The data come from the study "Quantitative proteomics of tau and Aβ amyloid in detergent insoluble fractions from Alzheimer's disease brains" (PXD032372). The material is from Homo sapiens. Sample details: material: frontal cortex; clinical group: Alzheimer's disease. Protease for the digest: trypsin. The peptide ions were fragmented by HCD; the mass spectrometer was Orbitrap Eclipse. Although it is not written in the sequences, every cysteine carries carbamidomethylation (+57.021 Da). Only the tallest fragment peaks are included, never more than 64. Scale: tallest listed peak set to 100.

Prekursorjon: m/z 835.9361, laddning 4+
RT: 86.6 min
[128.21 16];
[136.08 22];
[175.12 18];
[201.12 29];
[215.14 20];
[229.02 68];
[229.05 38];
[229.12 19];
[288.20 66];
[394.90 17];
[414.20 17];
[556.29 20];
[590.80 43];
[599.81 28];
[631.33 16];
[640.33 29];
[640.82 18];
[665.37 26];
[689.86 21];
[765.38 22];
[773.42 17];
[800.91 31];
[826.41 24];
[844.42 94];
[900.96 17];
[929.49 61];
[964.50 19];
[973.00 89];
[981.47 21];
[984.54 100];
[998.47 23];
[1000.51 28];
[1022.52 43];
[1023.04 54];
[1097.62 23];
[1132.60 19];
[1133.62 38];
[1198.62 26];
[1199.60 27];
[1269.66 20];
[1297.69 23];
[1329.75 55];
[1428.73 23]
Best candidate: EVSSRPSTPGLSVVSGISATSEDIPNKIEDLR
Reliability: 99%
Close rivals: none found
Molecular formula: C141H238N40O53 | Calculated mass: 3339.7158 Da | Bonds covered: 17 of 31 | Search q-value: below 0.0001 | Protein match: GTPase-activating protein and VPS9 domain-containing protein 1 (GAPVD1, Q14C86) | Organism: Homo sapiens | Neutral mass: 3339.715 Da
Interpreted peaks: 175.12 [y1], 288.20 [y2], 984.54 [y8], 1097.62 [y9], 1428.73 [y12], 765.38 [y13++], 800.91 [y14++], 900.96 [y16++], 929.49 [y17++], 973.00 [y18++], 1022.52 [y19++], 229.12 [b2], 844.42 [b8], 998.47 [b10], 556.29 [b11++], 1198.62 [b12], 599.81 [b12++], 1297.69 [b13], 1000.51 [b21++], 964.50 [y18-NH3++], 826.41 [b8-H2O], 414.20 [b8-NH3++], 981.47 [b10-NH3], 590.80 [b12-H2O++], 640.33 [b13-H2O++], 640.82 [b13-NH3++], 689.86 [b14-H2O++], 201.12 [a2]